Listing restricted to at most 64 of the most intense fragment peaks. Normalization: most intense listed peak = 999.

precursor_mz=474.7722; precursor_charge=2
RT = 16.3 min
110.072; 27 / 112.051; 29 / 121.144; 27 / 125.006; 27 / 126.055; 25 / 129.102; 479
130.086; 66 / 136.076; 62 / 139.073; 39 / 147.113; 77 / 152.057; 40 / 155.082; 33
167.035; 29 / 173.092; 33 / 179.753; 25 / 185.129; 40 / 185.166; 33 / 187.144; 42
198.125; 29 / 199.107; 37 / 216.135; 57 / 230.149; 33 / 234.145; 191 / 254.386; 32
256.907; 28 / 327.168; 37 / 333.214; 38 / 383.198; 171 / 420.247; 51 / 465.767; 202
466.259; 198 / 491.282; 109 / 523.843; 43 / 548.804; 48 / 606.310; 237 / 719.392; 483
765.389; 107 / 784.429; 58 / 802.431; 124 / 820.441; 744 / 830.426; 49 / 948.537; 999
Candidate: KTIDASVSK (99%)
PTMs: none | Formula: C40H73N11O15 | Mass error: +1.1 ppm | Backbone bonds with an ion: 8 of 8 | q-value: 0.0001 | From protein: Activating transcription factor 7-interacting protein 1 (ATF7IP, Q6VMQ6) | Residues: 938-946 | Protein's organism: Homo sapiens | Neutral mass: 947.530 Da | Order not fixed by the main ion series: none
Identified fragments: 129.102 is y1-H2O, 130.086 is y1-NH3, 147.113 is y1, 216.135 is y2-H2O, 230.149 is b2, 234.145 is y2, 333.214 is y3, 420.247 is y4, 465.767 is parent-H2O^2, 466.259 is parent-NH3^2, 491.282 is y5, 606.310 is y6, 719.392 is y7, 802.431 is b8, 820.441 is y8, 948.537 is parent

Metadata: Origin (species): Homo sapiens. No digest: the peptides were measured without adding a protease. Instrument | Orbitrap Ascend.